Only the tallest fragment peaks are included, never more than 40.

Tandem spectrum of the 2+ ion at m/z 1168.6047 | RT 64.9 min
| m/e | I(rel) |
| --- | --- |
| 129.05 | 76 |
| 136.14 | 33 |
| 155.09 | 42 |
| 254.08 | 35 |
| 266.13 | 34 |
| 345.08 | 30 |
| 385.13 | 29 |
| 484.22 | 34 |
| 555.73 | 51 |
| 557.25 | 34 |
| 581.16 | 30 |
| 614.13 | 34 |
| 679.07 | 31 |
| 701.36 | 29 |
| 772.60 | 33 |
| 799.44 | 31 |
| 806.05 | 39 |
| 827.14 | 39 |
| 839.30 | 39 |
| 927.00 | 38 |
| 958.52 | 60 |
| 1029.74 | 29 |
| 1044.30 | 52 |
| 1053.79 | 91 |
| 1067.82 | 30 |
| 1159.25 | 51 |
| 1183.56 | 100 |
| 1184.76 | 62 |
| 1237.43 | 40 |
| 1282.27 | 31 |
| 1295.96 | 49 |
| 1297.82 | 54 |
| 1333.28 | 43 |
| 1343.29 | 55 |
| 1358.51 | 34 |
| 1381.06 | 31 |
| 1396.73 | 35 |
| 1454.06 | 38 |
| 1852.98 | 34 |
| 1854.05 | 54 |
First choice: TEPGVPVFLVNPQPANGHFSTK (prob. 90%)
Modifications: none
Calculated monoisotopic mass: 2335.1961 Da
Precursor error: -0.5 ppm
Bonds covered: 8 of 21
Protein: Leucine--tRNA ligase, cytoplasmic (lars1.L, Q6AX83)
Residues the ladder does not order: T1-E2, P3-G4, V7-L9, P12-Q13, P14-K22
Peak assignments:
| m/z | ion |
|---|---|
| 129.05 | y1-18 |
| 385.13 | b4 |
| 484.22 | b5 |
| 581.16 | b6 |
| 799.44 | a8 |
| 927.00 | y17^2 |
| 958.52 | y9 |
| 1053.79 | y20^2 |
| 1183.56 | y11 |
| 1184.76 | y11 13C |
| 1297.82 | y12 |
| 1396.73 | y13 |
| 1852.98 | y17 |

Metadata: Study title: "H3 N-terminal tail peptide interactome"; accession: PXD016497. Species sampled: Xenopus laevis. Conditions of this sample: material: egg extract; extract: biotinylated H3.3 N-terminal tail peptide pull-down, streptavidin beads. The sample was digested using trypsin. Run on Orbitrap Fusion, fragmented with HCD. The fragment scans are low resolution (about ±0.5 m/z).